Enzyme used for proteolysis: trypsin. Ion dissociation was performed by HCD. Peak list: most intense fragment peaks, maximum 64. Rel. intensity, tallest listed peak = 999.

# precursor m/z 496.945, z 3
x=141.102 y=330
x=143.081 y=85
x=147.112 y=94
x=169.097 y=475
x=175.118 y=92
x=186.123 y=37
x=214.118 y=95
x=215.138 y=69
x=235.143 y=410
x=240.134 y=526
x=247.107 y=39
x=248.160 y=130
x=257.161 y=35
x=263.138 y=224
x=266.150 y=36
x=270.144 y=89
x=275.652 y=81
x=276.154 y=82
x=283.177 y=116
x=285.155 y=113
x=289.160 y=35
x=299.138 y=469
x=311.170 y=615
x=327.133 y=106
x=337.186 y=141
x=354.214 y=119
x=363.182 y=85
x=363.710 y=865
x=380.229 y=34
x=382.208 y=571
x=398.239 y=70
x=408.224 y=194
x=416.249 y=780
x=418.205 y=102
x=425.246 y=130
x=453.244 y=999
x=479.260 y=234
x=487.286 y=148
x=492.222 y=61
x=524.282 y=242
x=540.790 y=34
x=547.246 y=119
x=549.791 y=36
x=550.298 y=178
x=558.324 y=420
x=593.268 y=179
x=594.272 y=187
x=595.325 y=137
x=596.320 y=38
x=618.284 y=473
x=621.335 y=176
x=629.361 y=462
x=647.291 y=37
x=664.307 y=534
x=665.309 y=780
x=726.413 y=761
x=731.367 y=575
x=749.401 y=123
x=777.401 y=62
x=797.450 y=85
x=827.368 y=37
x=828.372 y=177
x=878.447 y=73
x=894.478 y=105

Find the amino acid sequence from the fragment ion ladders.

A neutral mass of 1487.813 Da follows from the precursor at m/z 496.945 with charge 3+.

y ions, from the C-terminus, starting at water plus a proton (19.018):
y1 147.112: +128.094 = K
y2 248.160: +101.048 = T
y4 416.249: +168.089 = a gap that could be A + P
y5 487.286: +71.037 = A
y6 558.324: +71.038 = A
y7 629.361: +71.037 = A
y8 726.413: +97.052 = P
y9 797.450: +71.037 = A
What remains between the final y ion and the whole peptide (MH+)? 691.37 = unidentified residues

b series | from N-terminus | start H+ (1.007):
b2 143.081: +142.074 = possibly A + A
b3 240.134: +97.053 = P
b4 311.170: +71.036 = A
b5 382.208: +71.038 = A
b6 453.244: +71.036 = A
b7 524.282: +71.038 = A

Joining the ladders at b 524.282 and y 797.450: 168.10 = a gap that could be A + P

So far the sequence reads {142.074}PAAAA{168.10}APAAA{168.089}TK, with masses in place of the unread parts.

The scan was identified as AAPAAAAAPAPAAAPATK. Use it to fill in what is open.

142.074: AA, 142.074 by calculation
168.10: AP, 168.090 by calculation
168.089: PA, 168.090 by calculation
The whole peptide comes to 1487.810 Da, against 1487.813 measured.

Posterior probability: 0.99
Peak identities:
141.102 → int. AP-CO
143.081 → b2
147.112 → y1
169.097 → int. AP
214.118 → int. AAA
235.143 → y5-H2O++
240.134 → b3
248.160 → y2
266.150 → int. PAP
270.144 → int. PAT
283.177 → a4
285.155 → int. AAAA
311.170 → b4
337.186 → int. APAP
354.214 → a5
363.710 → y8++
382.208 → b5
398.239 → y4-H2O
408.224 → int. PAPAA
416.249 → y4
425.246 → a6
453.244 → b6
479.260 → int. PAPAAA
487.286 → y5
524.282 → b7
558.324 → y6
629.361 → y7
726.413 → y8
797.450 → y9
Another precursor seems to contribute: YYATEMGR (2+, m/z 495.72): y1 175.118, b2 327.133, y3 363.182, y4 492.222, y5 593.268, y6 664.307, y7 827.368